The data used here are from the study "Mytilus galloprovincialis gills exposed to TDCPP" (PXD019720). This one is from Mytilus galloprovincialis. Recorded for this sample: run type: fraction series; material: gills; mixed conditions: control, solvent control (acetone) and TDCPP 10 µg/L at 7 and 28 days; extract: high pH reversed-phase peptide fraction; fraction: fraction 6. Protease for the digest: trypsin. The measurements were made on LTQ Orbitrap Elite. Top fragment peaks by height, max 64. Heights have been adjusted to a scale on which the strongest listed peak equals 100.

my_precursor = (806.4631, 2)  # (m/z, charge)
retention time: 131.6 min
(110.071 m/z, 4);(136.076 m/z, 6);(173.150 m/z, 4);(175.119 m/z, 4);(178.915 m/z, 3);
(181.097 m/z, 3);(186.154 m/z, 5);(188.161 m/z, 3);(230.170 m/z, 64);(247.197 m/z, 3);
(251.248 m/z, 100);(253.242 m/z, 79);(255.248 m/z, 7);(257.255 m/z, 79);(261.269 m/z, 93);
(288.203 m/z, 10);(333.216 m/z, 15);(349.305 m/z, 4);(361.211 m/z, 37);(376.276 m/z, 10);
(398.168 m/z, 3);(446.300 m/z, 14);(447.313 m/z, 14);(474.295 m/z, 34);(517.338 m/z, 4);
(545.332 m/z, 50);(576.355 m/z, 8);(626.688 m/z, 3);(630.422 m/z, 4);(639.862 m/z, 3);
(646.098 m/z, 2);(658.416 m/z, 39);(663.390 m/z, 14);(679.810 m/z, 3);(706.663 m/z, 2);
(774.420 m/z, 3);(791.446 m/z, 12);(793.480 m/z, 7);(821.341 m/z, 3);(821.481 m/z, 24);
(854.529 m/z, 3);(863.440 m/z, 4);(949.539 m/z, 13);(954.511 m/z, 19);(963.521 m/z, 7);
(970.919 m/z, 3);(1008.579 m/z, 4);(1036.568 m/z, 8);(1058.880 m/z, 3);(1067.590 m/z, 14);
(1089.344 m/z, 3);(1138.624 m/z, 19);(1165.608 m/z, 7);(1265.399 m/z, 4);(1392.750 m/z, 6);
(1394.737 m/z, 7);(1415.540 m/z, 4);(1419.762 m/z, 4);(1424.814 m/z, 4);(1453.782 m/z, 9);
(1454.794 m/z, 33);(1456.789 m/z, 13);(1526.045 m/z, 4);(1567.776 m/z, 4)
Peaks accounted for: [(136.076, "immonium Y"), (230.170, "intact tag"), (333.216, "a1"), (361.211, "b1"), (376.276, "y1"), (446.300, "a2"), (447.313, "y2"), (474.295, "b2"), (517.338, "a3"), (545.332, "b3"), (576.355, "y3"), (630.422, "a4"), (658.416, "b4"), (663.390, "y4"), (774.420, "y5-NH3"), (791.446, "y5"), (793.480, "a5"), (821.481, "b5"), (949.539, "b6"), (954.511, "y6"), (1008.579, "a7"), (1036.568, "b7"), (1067.590, "y7"), (1138.624, "y8"), (1165.608, "b8")]
Putative peptide: (+229.16)-MLALYQSEAK(+229.16)
Reliability: very high, 99%
Molecular formula: C67[13C]8H124N14[15N]2O20S; Theoretical neutral mass: 1610.9108 Da; Share of listed intensity explained: 45%; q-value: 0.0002; Protein match: Succinate dehydrogenase [ubiquinone] iron-sulfur subunit, mitochondrial (MGAL_10B013957, A0A8B6BH70); Species: Mytilus galloprovincialis; Precursor neutral mass: 1610.912 Da